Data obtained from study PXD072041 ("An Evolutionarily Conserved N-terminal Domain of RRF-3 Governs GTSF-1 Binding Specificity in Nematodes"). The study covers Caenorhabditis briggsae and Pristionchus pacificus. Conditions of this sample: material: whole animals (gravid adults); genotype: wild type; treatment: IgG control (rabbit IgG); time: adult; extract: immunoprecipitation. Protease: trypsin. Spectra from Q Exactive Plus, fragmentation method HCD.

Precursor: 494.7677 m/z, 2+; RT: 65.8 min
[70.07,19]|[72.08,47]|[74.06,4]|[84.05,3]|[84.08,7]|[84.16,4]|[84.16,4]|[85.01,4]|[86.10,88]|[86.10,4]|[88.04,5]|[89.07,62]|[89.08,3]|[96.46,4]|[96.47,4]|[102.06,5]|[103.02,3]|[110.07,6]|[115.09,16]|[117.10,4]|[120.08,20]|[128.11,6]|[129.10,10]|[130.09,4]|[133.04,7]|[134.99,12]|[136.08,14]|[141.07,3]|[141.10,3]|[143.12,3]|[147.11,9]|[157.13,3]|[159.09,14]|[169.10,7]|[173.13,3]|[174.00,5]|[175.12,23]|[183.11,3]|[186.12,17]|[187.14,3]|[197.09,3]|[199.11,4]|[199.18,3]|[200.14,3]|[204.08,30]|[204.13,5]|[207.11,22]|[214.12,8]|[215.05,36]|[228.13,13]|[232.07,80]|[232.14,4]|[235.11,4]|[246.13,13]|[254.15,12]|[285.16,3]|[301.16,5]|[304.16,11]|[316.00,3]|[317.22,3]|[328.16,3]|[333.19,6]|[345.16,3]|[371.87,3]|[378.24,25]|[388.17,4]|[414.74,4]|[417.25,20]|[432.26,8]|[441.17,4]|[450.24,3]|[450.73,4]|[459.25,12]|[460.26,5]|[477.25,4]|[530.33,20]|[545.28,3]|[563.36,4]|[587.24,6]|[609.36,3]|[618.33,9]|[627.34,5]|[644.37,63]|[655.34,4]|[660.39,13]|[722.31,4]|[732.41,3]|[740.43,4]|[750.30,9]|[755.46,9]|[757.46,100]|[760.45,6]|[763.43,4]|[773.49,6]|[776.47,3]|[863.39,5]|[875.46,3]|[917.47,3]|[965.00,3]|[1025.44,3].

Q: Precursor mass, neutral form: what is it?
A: The m/z less the proton mass (1.00728), all multiplied by 2, is 987.521 Da.

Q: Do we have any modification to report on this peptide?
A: Yes. To report: carbamidomethylation on C2.

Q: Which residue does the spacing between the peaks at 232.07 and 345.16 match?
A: Gap: 113.09 | Match: leucine or isoleucine (L/I) | Residue mass: 113.08

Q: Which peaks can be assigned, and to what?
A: y1 at 175.12; y2 at 304.16; y3 at 417.25; y4 at 530.33; y5 at 644.37; y6 at 757.46; y7²⁺ at 459.25; b2 at 232.07; b3 at 345.16; y5-NH3 at 627.34; y6-NH3 at 740.43; y7-H2O²⁺ at 450.24; y7-NH3²⁺ at 450.73; a2 at 204.08; int. LN-CO at 200.14; int. LN at 228.13; int. C(cam)LN at 388.17; imm(E-H2O) at 84.05; imm(L/I) at 86.10; imm(E) at 102.06; imm(C(cam)) at 133.04

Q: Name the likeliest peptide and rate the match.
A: AC(cam)LNLLER [confident]
Likely also present: VNNVFVIGK (2+, m/z 495.29): y1 at 147.11; y2 at 204.13; b2 at 214.12; y3 at 317.22; b3 at 328.16; y5 at 563.36; y7 at 776.47